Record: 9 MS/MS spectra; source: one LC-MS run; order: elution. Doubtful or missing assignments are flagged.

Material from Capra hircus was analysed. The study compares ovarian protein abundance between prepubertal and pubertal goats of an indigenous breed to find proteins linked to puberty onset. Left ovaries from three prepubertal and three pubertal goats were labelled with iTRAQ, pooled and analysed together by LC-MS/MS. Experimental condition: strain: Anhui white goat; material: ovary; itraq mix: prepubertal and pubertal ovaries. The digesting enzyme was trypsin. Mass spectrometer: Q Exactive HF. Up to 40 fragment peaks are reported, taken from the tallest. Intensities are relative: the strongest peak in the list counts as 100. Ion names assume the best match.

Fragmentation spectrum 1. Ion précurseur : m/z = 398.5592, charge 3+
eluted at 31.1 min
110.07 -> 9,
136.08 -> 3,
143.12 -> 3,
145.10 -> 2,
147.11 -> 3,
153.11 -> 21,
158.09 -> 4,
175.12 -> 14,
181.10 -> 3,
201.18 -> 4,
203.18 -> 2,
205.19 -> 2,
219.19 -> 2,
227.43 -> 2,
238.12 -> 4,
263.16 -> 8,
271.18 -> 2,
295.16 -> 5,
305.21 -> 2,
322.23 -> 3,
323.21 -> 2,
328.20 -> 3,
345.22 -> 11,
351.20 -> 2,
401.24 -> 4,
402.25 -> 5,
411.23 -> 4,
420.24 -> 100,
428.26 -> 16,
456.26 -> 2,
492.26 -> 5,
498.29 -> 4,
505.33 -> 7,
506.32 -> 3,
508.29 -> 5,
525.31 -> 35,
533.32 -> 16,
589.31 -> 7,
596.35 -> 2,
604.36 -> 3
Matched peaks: 175.12 [y1 +R], 345.22 [y3 +GI], 492.26 [y4 +M[+15.9949]], 589.31 [y5 +P], 295.16 [y5^2+], 420.24 [b1 +[+304.2054]-D], 533.32 [b2 +L], 604.36 [b3 +A], 158.09 [y1-NH3], 271.18 [y2-NH3], 328.20 [y3-NH3], 428.26 [y4-CH4SO], 238.12 [y4-NH3^2+], 525.31 [y5-CH4SO], 263.16 [y5-CH4SO^2+], 596.35 [y6-CH4SO], 505.33 [a2]
Candidates:
#1 [+304.2054]-DLAPM[+15.9949]GIR selected as M+1: confident
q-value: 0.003

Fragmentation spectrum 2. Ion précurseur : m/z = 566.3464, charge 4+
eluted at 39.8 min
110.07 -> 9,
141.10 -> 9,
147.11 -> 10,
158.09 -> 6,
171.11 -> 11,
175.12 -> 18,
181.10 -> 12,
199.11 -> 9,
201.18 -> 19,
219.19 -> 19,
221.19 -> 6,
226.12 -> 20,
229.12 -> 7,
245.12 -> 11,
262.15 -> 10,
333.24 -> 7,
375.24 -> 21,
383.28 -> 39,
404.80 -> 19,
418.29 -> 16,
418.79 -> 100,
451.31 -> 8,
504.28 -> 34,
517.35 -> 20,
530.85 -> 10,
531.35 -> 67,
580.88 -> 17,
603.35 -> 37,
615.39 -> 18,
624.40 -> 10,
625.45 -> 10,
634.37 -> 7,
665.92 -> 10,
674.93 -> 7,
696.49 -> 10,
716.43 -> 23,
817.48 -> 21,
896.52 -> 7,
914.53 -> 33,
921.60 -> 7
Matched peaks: 175.12 [y1 +R], 262.15 [y2 +S], 504.28 [y4 +E[+14.0157]V], 603.35 [y5 +V], 716.43 [y6 +L], 817.48 [y7 +T], 914.53 [y8 +P], 418.79 [b2^2+ +[+304.2054]-K[+304.2054]V], 531.35 [b4^2+ +PQ], 580.88 [b5^2+ +V], 624.40 [b6^2+ +S], 674.93 [b7^2+ +T], 158.09 [y1-NH3], 245.12 [y2-NH3], 896.52 [y8-H2O], 615.39 [b6-H2O^2+], 665.92 [b7-H2O^2+], 171.11 [internal TP-CO], 181.10 [internal TP-H2O], 199.11 [internal TP], 226.12 [internal PQ]
Candidates:
#1 [+304.2054]-K[+304.2054]VPQVSTPTLVE[+14.0157]VSR: tentative

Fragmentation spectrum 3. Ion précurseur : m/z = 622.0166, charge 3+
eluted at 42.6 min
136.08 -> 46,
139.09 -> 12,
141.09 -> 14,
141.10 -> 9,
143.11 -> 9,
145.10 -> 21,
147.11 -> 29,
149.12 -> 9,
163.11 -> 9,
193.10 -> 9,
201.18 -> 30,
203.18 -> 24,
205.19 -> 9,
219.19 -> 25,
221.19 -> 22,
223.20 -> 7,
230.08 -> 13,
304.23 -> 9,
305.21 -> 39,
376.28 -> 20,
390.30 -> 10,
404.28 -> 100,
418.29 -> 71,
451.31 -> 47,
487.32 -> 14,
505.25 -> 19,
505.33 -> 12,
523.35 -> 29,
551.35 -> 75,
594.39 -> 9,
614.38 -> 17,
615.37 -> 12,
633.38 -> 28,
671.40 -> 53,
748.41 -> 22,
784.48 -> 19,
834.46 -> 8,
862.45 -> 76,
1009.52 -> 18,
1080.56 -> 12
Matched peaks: 451.31 [y1 +K[+304.2054]], 614.38 [y2 +Y], 671.40 [y3 +G], 784.48 [y4 +L], 418.29 [b1 +[+304.2054]-L], 505.33 [b2 +S], 633.38 [b3 +Q], 748.41 [b4 +N[+0.9840]], 862.45 [b5 +N], 1009.52 [b6 +F], 1080.56 [b7 +A], 487.32 [b2-H2O], 615.37 [b3-H2O], 390.30 [a1], 834.46 [a5], 230.08 [internal N[+0.9840]N], 136.08 [imm Y], 305.21 [intact tag]
Candidates:
#1 [+304.2054]-LSQN[+0.9840]NFALGYK[+304.2054]: fairly confident
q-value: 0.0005

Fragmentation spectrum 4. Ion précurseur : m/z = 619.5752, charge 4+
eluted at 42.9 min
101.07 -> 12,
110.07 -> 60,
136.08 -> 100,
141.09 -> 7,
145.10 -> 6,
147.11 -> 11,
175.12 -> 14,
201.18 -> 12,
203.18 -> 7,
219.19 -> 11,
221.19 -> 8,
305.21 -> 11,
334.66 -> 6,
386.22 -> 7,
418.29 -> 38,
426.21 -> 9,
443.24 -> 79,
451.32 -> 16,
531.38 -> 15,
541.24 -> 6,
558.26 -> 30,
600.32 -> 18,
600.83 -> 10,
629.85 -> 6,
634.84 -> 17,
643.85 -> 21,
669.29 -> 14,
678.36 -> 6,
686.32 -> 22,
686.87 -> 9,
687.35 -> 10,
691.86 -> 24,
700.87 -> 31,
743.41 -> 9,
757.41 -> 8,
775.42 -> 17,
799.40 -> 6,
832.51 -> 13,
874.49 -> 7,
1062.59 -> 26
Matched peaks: 175.12 [y1 +R], 386.22 [y3 +PN], 443.24 [y4 +G], 558.26 [y5 +N[+0.9840]], 686.32 [y6 +Q], 799.40 [y7 +L], 418.29 [b1 +[+304.2054]-L], 531.38 [b2 +I], 832.51 [b5 +SVD], 1062.59 [b7 +TE], 643.85 [b9^2+ +HS], 700.87 [b10^2+ +N], 757.41 [b11^2+ +I], 426.21 [y4-NH3], 541.24 [y5-NH3], 669.29 [y6-NH3], 634.84 [b9-H2O^2+], 691.86 [b10-H2O^2+], 101.07 [imm Q], 110.07 [imm H], 136.08 [imm Y]
Candidates:
#1 [+304.2054]-LISVDTEHSNIYLQN[+0.9840]GPNR: confident
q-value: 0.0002

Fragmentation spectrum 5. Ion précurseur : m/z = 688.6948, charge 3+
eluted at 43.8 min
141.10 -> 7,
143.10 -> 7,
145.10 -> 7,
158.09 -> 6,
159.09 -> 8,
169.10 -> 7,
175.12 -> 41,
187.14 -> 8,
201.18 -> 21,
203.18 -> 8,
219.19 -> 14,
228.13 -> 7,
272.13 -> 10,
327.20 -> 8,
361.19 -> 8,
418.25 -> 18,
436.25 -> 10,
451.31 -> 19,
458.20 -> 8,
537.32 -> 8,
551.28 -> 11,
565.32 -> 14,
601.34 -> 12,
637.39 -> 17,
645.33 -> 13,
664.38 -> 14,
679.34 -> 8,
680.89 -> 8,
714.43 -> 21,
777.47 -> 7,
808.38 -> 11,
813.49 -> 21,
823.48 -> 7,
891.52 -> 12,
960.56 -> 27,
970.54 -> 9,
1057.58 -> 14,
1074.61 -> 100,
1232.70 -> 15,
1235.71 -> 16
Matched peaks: 451.31 [y1 +K[+304.2054]], 637.39 [y2 +W], 436.25 [b1 +[+304.2054]-M], 551.28 [b2 +D], 679.34 [b3 +Q], 808.38 [b4 +E], 159.09 [imm W]
Candidates:
#1 [+304.2054]-MDQEM[+15.9949]ATSLVWK[+304.2054] selected as M+1: fairly confident
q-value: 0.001

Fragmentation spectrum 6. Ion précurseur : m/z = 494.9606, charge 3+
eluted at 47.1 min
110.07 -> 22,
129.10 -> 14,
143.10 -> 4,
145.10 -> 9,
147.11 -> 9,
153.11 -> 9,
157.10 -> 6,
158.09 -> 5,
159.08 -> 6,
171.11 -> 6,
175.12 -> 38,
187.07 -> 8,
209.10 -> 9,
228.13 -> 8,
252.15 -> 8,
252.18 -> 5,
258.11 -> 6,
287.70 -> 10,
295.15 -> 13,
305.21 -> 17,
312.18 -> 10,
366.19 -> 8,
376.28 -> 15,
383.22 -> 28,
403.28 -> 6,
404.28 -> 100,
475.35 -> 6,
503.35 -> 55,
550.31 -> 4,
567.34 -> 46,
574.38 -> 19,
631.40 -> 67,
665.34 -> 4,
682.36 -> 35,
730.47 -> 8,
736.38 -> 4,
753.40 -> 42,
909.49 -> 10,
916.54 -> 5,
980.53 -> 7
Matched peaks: 175.12 [y1 +R], 312.18 [y2 +H], 383.22 [y3 +A], 567.34 [y5 +AL], 682.36 [y6 +S[+27.9949]], 753.40 [y7 +A], 909.49 [y9 +GV], 980.53 [y10 +A], 404.28 [b1 +[+304.2054]-V], 503.35 [b2 +V], 574.38 [b3 +A], 631.40 [b4 +G], 730.47 [b5 +V], 916.54 [b7 +AS[+27.9949]], 158.09 [y1-NH3], 295.15 [y2-NH3], 366.19 [y3-NH3], 550.31 [y5-NH3], 665.34 [y6-NH3], 736.38 [y7-NH3], 376.28 [a1], 475.35 [a2], 129.10 [internal GV-CO], 157.10 [internal GV], 159.08 [internal AS[+27.9949]-CO], 171.11 [internal VA], 187.07 [internal AS[+27.9949]], 209.10 [internal AH], 228.13 [internal VAG], 258.11 [internal AS[+27.9949]A], 110.07 [imm H]
Candidates:
#1 [+304.2054]-VVAGVAS[+27.9949]ALAHR: fairly confident
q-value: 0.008

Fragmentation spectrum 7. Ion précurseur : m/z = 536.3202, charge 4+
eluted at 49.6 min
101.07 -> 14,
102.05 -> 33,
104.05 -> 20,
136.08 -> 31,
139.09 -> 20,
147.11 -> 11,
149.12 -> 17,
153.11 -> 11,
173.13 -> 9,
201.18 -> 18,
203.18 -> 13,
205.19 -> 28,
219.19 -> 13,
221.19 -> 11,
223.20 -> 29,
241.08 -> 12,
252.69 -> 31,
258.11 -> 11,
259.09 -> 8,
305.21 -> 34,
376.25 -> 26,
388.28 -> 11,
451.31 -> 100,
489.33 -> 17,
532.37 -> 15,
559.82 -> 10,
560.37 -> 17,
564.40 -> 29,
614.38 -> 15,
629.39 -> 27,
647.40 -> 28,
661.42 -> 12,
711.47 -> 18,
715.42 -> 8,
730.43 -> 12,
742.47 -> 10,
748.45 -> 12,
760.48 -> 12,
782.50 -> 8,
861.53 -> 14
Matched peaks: 451.31 [y1 +K[+304.2054]], 564.40 [y2 +L], 711.47 [y3 +F], 782.50 [y4 +A], 532.37 [b2 +K[+304.2054]V], 661.42 [b3 +E], 748.45 [b4 +S], 861.53 [b5 +L], 559.82 [b7^2+ +QE], 730.43 [b4-H2O], 101.07 [imm Q], 102.05 [imm E]
Candidates:
#1 K[+304.2054]VESLQEEIAFLK[+304.2054]: fairly confident
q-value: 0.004

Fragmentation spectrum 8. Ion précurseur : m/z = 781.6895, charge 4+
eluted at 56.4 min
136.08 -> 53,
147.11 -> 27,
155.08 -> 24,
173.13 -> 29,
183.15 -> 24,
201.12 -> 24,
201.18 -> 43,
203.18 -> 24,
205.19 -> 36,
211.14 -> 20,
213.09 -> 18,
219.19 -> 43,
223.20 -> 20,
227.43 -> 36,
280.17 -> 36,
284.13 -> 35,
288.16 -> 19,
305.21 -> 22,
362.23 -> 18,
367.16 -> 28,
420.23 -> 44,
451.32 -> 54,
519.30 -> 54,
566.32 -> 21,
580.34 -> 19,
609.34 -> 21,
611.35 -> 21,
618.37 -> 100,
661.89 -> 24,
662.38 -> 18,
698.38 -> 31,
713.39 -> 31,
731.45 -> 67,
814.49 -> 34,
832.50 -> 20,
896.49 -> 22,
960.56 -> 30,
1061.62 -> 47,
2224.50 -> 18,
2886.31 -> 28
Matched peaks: 451.32 [y1 +K[+304.2054]], 611.35 [y2 +C[+57.0215]], 698.38 [y3 +S], 420.23 [b1 +[+304.2054]-D], 519.30 [b2 +V], 618.37 [b3 +V], 731.45 [b4 +L], 832.50 [b5 +T], 960.56 [b6 +Q], 1061.62 [b7 +T], 814.49 [b5-H2O], 305.21 [intact tag]
Candidates:
#1 [+304.2054]-DVVLTQTPLSLSVIPGETASISC[+57.0215]K[+304.2054]: fairly confident
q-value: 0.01

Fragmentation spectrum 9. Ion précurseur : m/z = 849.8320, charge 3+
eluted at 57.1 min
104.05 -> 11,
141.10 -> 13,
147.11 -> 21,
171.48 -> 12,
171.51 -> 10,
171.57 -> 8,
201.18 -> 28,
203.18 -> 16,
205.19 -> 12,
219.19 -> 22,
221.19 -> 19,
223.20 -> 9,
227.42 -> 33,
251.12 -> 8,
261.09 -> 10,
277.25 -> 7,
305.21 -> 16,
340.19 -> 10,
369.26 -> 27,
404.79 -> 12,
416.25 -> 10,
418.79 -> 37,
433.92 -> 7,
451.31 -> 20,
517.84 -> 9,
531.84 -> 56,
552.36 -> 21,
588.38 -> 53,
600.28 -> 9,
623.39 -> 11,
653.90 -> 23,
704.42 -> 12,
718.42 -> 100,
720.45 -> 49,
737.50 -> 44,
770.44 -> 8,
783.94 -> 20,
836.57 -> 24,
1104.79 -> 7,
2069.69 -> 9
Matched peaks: 451.31 [y1 +K[+304.2054]], 552.36 [y2 +T], 623.39 [y3 +A], 720.45 [y4 +P], 737.50 [b1 +[+304.2054]-K[+304.2054]], 369.26 [b1^2+], 836.57 [b2 +V], 418.79 [b2^2+], 531.84 [b4^2+ +PE], 588.38 [b5^2+ +L], 653.90 [b6^2+ +M], 718.42 [b7^2+ +E], 783.94 [b8^2+ +M], 261.09 [internal ME], 340.19 [internal PEL], 104.05 [imm M], 305.21 [intact tag]
Candidates:
#1 [+304.2054]-K[+304.2054]VPELMEMFLPATK[+304.2054] selected as M+1: confident
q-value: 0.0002